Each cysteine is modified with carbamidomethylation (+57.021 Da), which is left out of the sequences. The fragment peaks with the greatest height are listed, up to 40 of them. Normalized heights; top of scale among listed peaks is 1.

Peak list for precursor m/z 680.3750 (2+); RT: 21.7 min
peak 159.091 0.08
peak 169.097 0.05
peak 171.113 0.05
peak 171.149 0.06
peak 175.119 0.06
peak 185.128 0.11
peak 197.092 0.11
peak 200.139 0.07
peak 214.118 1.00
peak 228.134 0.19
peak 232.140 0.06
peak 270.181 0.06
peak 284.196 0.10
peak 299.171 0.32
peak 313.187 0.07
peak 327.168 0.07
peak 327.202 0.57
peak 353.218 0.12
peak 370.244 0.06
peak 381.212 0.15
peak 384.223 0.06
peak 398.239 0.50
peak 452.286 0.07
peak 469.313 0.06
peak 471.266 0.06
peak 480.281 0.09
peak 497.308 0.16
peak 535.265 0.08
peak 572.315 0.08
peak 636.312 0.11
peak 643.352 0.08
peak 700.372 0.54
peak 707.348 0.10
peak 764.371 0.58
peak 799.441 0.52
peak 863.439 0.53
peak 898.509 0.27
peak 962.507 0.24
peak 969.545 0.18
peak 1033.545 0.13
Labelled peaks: y1 +R 175.119; y2 +G 232.140; y5 +GM(ox)V 535.265; y6 +T 636.312; y7 +A 707.348; y8 +G 764.371; y9 +V 863.439; y10 +V 962.507; y11 +A 1033.545; b2 +VN 214.118; b3 +L 327.202; b4 +A 398.239; b5 +V 497.308; y5-CH4SO 471.266; y6-CH4SO 572.315; y7-CH4SO 643.352; y8-CH4SO 700.372; y9-CH4SO 799.441; y10-CH4SO 898.509; y11-CH4SO 969.545; b2-NH3 197.092; b4-NH3 381.212; b5-NH3 480.281; a4 370.244; a5 469.313; internal AV 171.113; internal LA 185.128; internal NL-CO 200.139; internal NL 228.134; internal AVV 270.181; internal LAV 284.196; internal NLA 299.171
Proposed sequence: VNLAVVGATGM(ox)VGR (0.99)
Modifications: oxidation on M11 | Chemical formula: C57H102N18O18S | Theoretical neutral mass: 1358.7340 Da | Error: +1.0 ppm | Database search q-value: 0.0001 | Species: Acetivibrio thermocellus | Measured neutral mass: 1358.735 Da

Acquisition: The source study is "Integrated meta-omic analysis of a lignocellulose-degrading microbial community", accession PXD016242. The sample: organism: SEM1b microbial consortium (Ruminiclostridium thermocellum, Coprothermobacter proteolyticus, Methanothermobacter thermautotrophicus and others); material: cells from culture; medium: spruce cellulose medium; time: 13 h. The proteins were cleaved with trypsin. Spectra from Q Exactive, fragmentation method HCD.